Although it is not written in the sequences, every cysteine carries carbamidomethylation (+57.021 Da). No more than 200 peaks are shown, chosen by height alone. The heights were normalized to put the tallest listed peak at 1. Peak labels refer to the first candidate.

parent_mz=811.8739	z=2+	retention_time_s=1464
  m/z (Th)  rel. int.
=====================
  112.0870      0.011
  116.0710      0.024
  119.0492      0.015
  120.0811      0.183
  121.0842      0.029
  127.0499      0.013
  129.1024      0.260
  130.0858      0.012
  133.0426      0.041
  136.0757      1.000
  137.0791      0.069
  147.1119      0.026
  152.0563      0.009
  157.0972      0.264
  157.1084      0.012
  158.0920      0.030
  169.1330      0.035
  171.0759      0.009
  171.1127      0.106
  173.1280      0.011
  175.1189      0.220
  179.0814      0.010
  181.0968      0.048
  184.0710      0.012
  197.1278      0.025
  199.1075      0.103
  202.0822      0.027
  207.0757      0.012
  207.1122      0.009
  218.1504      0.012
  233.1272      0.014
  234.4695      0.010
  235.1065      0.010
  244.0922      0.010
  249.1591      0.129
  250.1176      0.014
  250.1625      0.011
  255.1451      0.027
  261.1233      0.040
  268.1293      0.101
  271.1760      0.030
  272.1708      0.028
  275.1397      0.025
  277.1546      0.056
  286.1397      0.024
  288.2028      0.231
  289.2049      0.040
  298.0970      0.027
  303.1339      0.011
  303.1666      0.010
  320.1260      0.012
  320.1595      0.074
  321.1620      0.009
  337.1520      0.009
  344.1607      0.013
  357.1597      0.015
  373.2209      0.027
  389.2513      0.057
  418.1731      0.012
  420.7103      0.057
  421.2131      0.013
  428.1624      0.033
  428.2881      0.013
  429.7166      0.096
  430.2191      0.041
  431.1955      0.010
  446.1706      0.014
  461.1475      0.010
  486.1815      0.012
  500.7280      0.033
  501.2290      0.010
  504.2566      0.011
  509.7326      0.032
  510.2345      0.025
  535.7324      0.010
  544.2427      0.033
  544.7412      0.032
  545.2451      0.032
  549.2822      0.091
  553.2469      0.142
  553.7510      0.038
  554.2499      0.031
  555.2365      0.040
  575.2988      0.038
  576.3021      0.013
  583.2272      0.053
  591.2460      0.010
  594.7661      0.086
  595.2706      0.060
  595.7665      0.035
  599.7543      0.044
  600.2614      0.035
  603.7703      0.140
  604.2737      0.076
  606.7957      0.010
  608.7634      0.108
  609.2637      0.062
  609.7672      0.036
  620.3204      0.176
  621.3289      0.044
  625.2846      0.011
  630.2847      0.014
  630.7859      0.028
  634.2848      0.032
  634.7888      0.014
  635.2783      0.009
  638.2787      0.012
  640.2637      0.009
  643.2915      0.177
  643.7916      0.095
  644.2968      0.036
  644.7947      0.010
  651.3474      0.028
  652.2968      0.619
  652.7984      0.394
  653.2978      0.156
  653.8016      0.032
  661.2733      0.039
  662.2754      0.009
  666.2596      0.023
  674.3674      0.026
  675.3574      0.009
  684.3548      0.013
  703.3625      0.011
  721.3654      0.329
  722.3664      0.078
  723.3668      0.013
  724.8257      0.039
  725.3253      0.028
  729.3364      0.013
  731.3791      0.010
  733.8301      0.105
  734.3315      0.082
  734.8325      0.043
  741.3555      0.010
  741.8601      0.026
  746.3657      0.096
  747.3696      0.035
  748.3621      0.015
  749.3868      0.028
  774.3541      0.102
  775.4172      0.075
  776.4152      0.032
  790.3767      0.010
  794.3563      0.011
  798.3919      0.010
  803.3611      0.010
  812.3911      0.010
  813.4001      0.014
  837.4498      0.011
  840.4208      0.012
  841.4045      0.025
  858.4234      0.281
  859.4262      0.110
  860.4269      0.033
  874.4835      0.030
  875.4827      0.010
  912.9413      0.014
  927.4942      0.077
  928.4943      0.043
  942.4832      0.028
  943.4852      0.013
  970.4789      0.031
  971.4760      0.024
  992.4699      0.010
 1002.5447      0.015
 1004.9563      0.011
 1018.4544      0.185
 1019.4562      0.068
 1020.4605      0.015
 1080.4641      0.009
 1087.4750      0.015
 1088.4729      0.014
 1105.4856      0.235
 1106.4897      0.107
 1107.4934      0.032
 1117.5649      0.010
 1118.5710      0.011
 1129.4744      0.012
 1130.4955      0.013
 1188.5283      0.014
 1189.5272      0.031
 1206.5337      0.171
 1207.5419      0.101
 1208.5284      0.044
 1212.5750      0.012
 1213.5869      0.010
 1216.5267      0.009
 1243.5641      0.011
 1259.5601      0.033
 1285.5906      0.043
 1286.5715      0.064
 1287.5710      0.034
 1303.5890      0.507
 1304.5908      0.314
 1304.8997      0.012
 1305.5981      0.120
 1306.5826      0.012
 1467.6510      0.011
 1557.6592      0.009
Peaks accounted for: 175.1189: y1 +R, 288.2028: y2 +L, 389.2513: y3 +T, 549.2822: y4 +C, 620.3204: y5 +A, 721.3654: y6 +T, 858.4234: y7 +H, 429.7166: y7++, 1018.4544: y8 +C, 509.7326: y8++, 1105.4856: y9 +S, 553.2469: y9++, 1206.5337: y10 +T, 603.7703: y10++, 1303.5890: y11 +P, 652.2968: y11++, 733.8301: y12++ +Y, 157.0972: b1 +(+43.01)-L, 320.1595: b2 +Y, 157.1084: y1-H2O, 158.0920: y1-NH3, 271.1760: y2-NH3, 840.4208: y7-H2O, 841.4045: y7-NH3, 420.7103: y7-H2O++, 500.7280: y8-H2O++, 1087.4750: y9-H2O, 544.2427: y9-H2O++, 1188.5283: y10-H2O, 594.7661: y10-H2O++, 1286.5715: y11-NH3, 643.2915: y11-H2O++, 129.1024: a1, 803.3611: parent-NH3++, 171.1127: int(PT-CO), 181.0968: int(PT-H2O), 199.1075: int(PT), 233.1272: int(YP-CO), 261.1233: int(YP), 268.1293: int(PTS-H2O), 286.1397: int(PTS), 298.0970: int(CH), 446.1706: int(PTSC), 583.2272: int(PTSCH), 112.0870: imm. R-NH3, 133.0426: imm. C(cam), 136.0757: imm. Y, 137.0791: imm. Y M+1, 289.2049: y2 M+1, 321.1620: b2 M+1, 421.2131: y7-H2O++ M+1, 430.2191: y7++ M+1, 501.2290: y8-H2O++ M+1, 510.2345: y8++ M+1, 544.7412: y9-H2O++ M+1, 545.2451: y9-H2O++ M+2, 553.7510: y9++ M+1, 554.2499: y9++ M+2, 595.2706: y10-H2O++ M+1, 604.2737: y10++ M+1, 621.3289: y5 M+1, 643.7916: y11-H2O++ M+1, 644.2968: y11-H2O++ M+2, 644.7947: y11-H2O++ M+3, 652.7984: y11++ M+1, 653.2978: y11++ M+2, 653.8016: y11++ M+3, 722.3664: y6 M+1, 723.3668: y6 M+2, 734.3315: y12++ M+1, 734.8325: y12++ M+2, 859.4262: y7 M+1, 860.4269: y7 M+2, 1019.4562: y8 M+1, 1020.4605: y8 M+2, 1088.4729: y9-H2O M+1, 1106.4897: y9 M+1, 1107.4934: y9 M+2, 1207.5419: y10 M+1, 1287.5710: y11-NH3 M+1, 1304.5908: y11 M+1, 1305.5981: y11 M+2
Top candidate: (+43.01)-LYPTSCHTACTLR
Estimated probability: 0.99
Close rivals: none
Mods: carbamylation on the N-terminus; Elemental formula: C67H107N21O22S2; Taxon: Homo sapiens; Observed mass: 1621.733 Da; Order not fixed by the main ion series: none
Looks chimeric with: RQECSIPVCGQDQVTVAMTPR (3+, m/z 811.39): 272.1708: y2, 373.2209: y3, 504.2566: y4, 575.2988: y5, 661.2733: b5, 674.3674: y6, 774.3541: b6, 775.4172: y7, 874.4835: y8, 970.4789: b8, 1002.5447: y9, 1117.5649: y10

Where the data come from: The sample was taken from Homo sapiens. Recorded for this sample: material: lung tissue; clinical group: lung squamous cell carcinoma tumor; method: label-free LC-MS/MS, Q Exactive, basic reversed-phase fractionation; fraction: bRPLC fraction 04. Digestion enzyme: trypsin. Fragmentation | HCD.